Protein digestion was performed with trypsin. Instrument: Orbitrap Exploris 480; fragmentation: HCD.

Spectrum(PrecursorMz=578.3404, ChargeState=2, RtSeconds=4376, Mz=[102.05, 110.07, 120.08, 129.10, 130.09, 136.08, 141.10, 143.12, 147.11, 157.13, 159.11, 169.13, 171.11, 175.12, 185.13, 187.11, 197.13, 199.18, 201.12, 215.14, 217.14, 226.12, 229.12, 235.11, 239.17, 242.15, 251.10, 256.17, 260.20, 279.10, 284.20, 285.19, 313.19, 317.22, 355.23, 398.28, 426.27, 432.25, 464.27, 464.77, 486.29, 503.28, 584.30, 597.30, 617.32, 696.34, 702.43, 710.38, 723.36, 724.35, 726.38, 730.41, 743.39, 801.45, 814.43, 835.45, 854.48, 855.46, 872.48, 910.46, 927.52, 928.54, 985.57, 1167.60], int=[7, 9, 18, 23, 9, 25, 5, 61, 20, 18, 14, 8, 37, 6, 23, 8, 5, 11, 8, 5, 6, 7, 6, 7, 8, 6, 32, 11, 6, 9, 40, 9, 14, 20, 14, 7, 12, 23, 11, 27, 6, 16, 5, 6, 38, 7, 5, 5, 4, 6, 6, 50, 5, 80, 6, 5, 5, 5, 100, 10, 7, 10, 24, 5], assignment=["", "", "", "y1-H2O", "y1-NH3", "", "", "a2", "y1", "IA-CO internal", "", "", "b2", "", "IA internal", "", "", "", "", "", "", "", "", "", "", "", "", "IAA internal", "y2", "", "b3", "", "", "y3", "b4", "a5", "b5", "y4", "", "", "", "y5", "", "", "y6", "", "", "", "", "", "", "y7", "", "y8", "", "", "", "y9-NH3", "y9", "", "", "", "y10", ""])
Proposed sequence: GIIAALNAN(deam)GIK
How sure: very strong
Molecular formula: C51H90N14O16
Theoretical neutral mass: 1154.6659 Da
Precursor error: +0.3 ppm
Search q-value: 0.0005
Precursor neutral mass: 1154.666 Da